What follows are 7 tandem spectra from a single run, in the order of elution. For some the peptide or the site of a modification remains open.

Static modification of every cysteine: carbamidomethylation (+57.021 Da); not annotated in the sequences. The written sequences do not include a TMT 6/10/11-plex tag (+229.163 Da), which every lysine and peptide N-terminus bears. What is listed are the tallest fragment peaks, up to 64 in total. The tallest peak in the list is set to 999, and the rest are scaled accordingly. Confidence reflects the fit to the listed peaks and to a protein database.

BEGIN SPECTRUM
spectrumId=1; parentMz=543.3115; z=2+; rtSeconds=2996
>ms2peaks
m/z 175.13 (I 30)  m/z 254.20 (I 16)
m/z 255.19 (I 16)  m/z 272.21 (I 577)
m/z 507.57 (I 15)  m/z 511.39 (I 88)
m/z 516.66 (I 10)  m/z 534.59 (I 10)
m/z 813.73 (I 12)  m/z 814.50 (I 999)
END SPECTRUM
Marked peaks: 814.50 = b5; 272.21 = y2; 175.13 = y1; 254.20 = y2-H2O
Ranked matches:
1. IENLDPR - 70%

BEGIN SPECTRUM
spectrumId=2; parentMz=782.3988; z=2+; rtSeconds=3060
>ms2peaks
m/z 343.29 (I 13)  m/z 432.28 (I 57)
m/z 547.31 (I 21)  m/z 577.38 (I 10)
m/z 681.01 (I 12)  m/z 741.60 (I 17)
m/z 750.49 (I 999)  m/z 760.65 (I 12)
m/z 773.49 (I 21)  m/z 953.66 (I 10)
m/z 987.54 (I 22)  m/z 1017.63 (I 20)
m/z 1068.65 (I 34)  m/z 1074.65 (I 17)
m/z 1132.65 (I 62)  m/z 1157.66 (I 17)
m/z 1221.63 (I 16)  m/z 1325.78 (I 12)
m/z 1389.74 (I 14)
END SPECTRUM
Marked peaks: none made
Ranked matches: no confident match

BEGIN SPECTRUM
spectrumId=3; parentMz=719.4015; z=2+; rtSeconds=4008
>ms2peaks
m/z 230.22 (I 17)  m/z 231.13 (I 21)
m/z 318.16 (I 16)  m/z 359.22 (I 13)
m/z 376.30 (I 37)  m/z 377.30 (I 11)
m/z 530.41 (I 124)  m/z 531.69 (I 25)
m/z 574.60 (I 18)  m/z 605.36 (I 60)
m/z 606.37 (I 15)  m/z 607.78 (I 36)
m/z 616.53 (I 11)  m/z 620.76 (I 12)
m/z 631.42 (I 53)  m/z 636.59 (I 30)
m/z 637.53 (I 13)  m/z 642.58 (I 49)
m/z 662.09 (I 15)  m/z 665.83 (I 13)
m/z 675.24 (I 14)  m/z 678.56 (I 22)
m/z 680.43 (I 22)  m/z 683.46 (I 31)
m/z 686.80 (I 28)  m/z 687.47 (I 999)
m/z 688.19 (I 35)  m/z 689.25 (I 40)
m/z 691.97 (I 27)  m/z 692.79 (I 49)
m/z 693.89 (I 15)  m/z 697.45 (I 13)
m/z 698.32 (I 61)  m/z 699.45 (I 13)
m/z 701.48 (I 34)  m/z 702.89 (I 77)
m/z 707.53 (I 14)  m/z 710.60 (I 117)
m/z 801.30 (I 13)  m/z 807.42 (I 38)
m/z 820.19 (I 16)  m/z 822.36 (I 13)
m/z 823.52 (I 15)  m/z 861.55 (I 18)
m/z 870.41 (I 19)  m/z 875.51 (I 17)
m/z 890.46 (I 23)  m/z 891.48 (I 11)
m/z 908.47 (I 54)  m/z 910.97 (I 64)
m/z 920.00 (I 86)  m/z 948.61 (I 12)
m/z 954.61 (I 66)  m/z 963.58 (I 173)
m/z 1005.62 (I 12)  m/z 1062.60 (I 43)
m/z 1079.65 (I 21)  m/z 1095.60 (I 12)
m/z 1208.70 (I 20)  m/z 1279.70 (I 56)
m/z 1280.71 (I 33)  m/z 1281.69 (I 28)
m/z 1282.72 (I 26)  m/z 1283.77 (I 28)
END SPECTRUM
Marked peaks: none made
Ranked matches: no confident match

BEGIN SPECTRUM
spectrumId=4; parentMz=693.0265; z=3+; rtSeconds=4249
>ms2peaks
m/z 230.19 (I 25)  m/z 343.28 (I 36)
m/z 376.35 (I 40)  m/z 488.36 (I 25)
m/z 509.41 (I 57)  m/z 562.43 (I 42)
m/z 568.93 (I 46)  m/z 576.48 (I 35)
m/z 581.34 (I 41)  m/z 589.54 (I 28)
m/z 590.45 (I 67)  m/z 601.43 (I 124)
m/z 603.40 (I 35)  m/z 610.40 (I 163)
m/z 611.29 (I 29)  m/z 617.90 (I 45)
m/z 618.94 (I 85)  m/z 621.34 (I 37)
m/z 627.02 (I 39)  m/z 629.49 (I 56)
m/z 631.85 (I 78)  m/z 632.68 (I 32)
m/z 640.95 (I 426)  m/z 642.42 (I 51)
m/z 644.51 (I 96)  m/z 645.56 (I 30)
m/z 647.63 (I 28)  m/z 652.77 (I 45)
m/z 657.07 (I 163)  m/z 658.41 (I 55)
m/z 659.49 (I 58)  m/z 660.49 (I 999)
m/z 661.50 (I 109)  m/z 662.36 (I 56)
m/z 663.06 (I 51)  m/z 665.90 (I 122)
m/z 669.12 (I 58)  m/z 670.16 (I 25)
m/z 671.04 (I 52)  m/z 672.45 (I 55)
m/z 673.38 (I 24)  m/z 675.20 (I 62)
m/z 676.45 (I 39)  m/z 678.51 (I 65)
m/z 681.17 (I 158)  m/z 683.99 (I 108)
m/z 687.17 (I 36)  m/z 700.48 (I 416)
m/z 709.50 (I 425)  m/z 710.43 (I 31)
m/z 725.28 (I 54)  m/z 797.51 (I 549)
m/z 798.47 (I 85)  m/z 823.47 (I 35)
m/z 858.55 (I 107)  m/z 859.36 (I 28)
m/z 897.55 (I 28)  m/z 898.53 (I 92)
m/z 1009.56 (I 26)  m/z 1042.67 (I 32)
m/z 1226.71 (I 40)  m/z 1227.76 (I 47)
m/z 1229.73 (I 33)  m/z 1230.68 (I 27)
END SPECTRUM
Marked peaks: none made
Ranked matches: unidentified

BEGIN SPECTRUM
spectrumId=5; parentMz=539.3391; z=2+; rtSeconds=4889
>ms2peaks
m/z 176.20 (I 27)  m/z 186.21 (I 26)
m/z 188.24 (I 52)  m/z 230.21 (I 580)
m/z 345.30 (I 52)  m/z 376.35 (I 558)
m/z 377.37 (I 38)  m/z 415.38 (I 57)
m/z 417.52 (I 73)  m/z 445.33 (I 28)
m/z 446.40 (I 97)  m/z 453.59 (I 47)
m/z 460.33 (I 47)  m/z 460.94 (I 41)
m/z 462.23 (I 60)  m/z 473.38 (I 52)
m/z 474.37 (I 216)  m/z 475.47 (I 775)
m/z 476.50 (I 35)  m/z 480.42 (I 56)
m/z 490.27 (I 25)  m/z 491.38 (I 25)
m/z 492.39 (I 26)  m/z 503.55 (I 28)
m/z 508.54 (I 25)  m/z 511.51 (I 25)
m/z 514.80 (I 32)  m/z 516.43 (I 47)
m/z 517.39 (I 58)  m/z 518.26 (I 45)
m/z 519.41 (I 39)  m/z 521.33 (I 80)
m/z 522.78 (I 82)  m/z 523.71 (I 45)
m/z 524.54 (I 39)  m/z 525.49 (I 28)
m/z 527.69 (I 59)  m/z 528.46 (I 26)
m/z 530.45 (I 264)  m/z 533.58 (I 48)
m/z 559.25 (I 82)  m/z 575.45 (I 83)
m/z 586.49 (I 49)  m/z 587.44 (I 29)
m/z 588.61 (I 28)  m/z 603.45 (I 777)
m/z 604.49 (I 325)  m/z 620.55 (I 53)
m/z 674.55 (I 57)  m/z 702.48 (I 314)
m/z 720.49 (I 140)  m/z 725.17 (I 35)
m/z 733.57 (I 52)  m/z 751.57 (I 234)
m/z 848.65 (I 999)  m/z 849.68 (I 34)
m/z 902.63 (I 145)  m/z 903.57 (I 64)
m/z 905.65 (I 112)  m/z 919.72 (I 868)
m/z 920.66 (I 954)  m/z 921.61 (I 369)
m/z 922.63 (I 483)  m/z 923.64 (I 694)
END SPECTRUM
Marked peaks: none made
Ranked matches: none found

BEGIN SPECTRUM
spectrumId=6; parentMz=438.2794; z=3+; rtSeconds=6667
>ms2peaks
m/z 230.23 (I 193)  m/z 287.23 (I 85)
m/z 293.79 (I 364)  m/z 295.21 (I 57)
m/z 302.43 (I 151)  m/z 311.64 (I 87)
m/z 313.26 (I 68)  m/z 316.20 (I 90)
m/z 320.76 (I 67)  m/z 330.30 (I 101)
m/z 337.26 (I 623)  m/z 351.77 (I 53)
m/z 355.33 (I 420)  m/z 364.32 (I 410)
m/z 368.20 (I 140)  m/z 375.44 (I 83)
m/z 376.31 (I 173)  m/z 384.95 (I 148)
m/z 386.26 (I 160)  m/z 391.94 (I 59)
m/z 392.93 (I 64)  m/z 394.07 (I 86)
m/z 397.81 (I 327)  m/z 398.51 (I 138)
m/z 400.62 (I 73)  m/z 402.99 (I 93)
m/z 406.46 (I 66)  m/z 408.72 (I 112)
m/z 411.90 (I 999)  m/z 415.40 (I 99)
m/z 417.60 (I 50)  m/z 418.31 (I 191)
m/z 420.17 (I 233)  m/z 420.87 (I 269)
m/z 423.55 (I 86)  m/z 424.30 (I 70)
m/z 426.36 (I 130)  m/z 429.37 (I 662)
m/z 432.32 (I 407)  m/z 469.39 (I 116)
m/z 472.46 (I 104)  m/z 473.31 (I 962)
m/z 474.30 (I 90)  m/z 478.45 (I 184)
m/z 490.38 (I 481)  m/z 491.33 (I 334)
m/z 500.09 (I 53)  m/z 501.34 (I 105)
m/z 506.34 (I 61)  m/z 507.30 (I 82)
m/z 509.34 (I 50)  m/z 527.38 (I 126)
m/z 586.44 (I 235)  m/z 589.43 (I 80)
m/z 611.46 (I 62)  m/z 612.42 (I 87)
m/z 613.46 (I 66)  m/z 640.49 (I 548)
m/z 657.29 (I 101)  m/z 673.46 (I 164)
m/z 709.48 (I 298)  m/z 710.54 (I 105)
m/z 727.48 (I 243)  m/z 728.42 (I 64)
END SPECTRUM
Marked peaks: none made
Ranked matches: not identified

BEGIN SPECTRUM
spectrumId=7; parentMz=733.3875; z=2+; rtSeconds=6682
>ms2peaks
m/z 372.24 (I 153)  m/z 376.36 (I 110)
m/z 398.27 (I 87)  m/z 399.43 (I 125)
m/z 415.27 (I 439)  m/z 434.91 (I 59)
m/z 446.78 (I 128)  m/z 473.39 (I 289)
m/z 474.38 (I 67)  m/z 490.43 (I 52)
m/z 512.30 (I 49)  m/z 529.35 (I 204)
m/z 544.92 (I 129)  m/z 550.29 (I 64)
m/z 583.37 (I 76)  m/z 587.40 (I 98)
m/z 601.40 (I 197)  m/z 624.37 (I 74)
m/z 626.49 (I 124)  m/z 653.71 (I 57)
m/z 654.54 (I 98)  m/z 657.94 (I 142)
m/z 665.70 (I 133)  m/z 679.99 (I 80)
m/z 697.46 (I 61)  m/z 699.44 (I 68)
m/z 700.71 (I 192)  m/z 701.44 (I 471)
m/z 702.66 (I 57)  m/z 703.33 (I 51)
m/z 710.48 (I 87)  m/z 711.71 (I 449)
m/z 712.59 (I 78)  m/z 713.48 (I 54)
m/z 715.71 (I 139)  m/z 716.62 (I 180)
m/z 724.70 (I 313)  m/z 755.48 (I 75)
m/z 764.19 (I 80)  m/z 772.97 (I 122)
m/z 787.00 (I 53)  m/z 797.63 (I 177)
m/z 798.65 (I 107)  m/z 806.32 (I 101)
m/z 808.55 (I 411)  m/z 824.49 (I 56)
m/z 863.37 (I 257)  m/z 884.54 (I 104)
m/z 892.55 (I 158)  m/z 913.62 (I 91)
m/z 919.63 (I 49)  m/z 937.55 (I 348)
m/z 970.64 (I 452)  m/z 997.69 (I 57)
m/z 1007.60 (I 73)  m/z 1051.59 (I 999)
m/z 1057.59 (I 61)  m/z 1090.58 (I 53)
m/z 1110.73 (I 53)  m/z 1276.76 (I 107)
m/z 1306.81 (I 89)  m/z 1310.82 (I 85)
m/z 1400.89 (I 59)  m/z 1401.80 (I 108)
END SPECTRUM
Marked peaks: none made
Ranked matches: no confident match

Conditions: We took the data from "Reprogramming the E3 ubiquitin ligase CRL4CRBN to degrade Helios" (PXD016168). The specimen is from Homo sapiens. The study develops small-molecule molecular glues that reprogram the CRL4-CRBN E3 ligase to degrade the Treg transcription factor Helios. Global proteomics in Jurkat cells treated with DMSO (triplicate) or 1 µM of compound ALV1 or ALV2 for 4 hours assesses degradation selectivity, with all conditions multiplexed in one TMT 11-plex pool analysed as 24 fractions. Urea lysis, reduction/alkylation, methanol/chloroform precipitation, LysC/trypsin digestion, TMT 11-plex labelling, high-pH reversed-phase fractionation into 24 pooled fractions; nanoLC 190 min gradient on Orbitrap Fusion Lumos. Experimental condition: run type: fraction series; strain: Jurkat; material: cells; health: T-cell acute lymphoblastic leukemia cell line; time: 4 hours; tmt channels: vehicle (DMSO) x3, ALV1 1 µM, ALV2 1 µM; fraction: 19. The digestion used trypsin. Spectra were recorded on Orbitrap Fusion Lumos using CID fragmentation. Fragments were measured at unit resolution, so match them within 0.5 m/z.